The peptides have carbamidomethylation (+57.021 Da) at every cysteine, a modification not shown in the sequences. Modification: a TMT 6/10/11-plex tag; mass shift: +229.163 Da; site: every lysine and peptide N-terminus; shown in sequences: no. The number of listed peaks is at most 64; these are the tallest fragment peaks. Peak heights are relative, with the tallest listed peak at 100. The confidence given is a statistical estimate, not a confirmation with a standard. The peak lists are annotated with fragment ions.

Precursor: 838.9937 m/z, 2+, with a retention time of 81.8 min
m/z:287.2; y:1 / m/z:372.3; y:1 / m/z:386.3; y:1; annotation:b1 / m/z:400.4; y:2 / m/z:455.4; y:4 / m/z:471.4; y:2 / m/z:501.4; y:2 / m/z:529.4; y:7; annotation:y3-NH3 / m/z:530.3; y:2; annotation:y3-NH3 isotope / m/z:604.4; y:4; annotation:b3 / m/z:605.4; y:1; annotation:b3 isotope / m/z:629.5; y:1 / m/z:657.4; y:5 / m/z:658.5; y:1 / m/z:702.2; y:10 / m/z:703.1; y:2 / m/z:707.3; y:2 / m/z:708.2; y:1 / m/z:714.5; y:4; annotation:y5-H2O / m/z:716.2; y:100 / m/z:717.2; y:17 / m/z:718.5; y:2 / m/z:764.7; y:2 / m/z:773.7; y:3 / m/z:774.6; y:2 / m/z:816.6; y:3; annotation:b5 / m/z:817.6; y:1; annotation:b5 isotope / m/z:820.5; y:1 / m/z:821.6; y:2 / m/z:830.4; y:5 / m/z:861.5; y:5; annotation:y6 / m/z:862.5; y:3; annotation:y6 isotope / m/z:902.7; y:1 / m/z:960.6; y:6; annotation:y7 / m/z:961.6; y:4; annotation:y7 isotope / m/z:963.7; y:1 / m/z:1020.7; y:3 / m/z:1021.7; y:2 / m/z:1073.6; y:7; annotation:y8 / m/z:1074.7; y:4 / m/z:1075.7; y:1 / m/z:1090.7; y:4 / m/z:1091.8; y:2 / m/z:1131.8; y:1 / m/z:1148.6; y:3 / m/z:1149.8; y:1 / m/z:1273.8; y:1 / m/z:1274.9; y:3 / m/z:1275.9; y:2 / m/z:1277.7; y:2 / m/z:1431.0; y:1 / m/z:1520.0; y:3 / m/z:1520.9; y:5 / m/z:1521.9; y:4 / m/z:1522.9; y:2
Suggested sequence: RMSLVEEGAVK
ID confidence: leaning, 80%
Lower-ranked matches: anything else [doubtful, 20%]

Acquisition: The sample comes from Synechococcus elongatus PCC 7942 = FACHB-805. Sample details: strain: PCC 7942; time: dusk; extract: soluble supernatant fraction. Protease for the digest: trypsin. The instrument in this experiment was Orbitrap Fusion Lumos; ions were fragmented by CID. Fragment m/z values are accurate only to about 0.5.